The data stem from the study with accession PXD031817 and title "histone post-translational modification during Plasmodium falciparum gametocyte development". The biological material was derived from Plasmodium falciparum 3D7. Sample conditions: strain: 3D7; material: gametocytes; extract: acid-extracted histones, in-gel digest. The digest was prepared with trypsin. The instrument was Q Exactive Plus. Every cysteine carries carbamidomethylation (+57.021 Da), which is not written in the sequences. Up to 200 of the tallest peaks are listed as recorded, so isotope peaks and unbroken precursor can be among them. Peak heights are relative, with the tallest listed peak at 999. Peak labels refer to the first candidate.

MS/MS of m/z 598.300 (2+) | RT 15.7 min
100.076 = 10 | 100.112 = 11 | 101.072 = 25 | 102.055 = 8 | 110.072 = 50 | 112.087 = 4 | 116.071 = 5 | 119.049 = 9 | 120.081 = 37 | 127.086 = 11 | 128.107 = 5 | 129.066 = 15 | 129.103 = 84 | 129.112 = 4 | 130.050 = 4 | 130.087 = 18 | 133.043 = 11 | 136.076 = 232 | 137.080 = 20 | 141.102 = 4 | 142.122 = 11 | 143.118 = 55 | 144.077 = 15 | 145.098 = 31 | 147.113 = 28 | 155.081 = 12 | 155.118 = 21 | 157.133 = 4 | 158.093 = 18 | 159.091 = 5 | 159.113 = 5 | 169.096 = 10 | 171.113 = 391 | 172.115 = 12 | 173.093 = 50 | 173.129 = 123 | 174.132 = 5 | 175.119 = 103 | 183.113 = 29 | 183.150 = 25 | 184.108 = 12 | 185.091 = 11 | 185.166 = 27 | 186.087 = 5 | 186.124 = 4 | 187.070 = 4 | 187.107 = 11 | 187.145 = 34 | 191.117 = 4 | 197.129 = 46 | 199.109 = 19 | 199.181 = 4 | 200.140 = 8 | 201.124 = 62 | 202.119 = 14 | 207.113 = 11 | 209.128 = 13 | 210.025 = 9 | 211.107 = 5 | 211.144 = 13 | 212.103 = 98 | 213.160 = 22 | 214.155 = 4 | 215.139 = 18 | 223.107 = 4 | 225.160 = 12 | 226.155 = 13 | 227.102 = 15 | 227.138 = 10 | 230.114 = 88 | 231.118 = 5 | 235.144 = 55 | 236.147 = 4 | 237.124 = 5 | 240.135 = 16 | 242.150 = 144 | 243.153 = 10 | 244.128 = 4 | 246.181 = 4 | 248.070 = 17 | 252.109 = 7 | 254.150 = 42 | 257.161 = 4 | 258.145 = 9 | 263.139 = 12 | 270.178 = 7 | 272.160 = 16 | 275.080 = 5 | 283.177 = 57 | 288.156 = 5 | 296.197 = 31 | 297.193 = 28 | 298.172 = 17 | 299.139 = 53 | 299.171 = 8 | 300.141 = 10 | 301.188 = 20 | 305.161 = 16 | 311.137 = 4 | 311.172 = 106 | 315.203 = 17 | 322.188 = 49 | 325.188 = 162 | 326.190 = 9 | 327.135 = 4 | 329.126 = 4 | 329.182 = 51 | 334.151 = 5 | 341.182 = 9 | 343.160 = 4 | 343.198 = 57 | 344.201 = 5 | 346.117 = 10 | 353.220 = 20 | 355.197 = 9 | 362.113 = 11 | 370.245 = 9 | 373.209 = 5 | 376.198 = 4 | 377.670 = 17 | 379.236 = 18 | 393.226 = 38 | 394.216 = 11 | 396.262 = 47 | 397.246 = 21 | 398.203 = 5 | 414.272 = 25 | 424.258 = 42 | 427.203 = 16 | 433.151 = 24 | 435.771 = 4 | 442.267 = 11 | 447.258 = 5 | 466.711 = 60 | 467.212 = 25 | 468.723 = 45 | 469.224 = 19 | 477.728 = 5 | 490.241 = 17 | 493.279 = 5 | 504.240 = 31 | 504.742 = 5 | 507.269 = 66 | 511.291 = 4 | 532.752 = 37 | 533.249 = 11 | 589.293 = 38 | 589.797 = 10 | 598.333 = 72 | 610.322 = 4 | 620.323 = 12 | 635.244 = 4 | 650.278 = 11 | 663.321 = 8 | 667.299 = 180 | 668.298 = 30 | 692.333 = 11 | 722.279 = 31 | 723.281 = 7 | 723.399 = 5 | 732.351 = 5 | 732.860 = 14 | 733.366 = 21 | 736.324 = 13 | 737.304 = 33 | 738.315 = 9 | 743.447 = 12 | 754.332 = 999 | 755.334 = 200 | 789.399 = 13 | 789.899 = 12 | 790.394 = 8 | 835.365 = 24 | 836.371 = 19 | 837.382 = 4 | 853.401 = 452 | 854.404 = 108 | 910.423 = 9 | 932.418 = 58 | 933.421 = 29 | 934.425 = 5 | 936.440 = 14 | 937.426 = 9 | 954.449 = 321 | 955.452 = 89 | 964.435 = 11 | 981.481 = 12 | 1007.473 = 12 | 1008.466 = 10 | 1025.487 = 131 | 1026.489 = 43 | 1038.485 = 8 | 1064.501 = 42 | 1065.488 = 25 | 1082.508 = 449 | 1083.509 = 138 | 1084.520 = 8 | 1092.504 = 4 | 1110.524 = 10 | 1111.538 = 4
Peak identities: y1 +R (175.119); y2 +F (322.188); y3 +A (393.226); y4 +N (507.269); y5 +C (667.299); y5++ (334.151); y6 +S (754.332); y6++ (377.670); y7 +V (853.401); y7++ (427.203); y8 +T (954.449); y8++ (477.728); y9 +A (1025.487); y10 +G (1082.508); b2 +IG (171.113); b3 +A (242.150); b4 +T (343.198); b5 +V (442.267); y1-NH3 (158.093); y2-NH3 (305.161); y3-NH3 (376.198); y4-NH3 (490.241); y5-NH3 (650.278); y6-H2O (736.324); y6-NH3 (737.304); y8-H2O (936.440); y8-NH3 (937.426); y8-H2O++ (468.723); y9-H2O (1007.473); y9-H2O++ (504.240); y10-H2O (1064.501); y10-NH3 (1065.488); y10-H2O++ (532.752); b4-H2O (325.188); b5-H2O (424.258); b6-H2O (511.291); a2 (143.118); a3 (214.155); a4 (315.203); a5 (414.272); parent-H2O++ (589.293); int GA-CO (101.072); int GA (129.066); int AT-CO (145.098); int AT-H2O (155.081); int VS-CO (159.113); int VS-H2O (169.096); int AT (173.093); int TV-CO (173.129); int TV-H2O (183.113); int NA (186.087); int VS (187.107); int TV (201.124); int GAT-H2O (212.103); int GAT (230.114); int SC (248.070); int ATV-H2O (254.150); int ATV (272.160); int CN (275.080); int TVS (288.156); int GATV (329.182); int CNA (346.117); int SCN (362.113); int SCNA (433.151); Imm-R-NH3 (112.087); Imm-F (120.081); Imm-R (129.112); Imm-C(cam) (133.043); b2 M+1 (172.115); int TV-CO M+1 (174.132); int GAT M+1 (231.118); b3 M+1 (243.153); b4-H2O M+1 (326.190); b4 M+1 (344.201); y8-H2O++ M+1 (469.224); y9-H2O++ M+1 (504.742); y10-H2O++ M+1 (533.249); parent-H2O++ M+1 (589.797); y5 M+1 (668.298); y6 M+1 (755.334); y7 M+1 (854.404); y8 M+1 (955.452); y9 M+1 (1026.489); y10 M+1 (1083.509); y10 M+2 (1084.520)
Leading candidate: IGATVSCNAFR (firm)
Mods: only the fixed ones | Matched intensity: 73% | Backbone bonds with an ion: 10 of 10 | From protein: Mitochondrial-processing peptidase subunit alpha, putative (PF3D7_0523100, Q8I3N3) | Order not fixed by the main ion series: none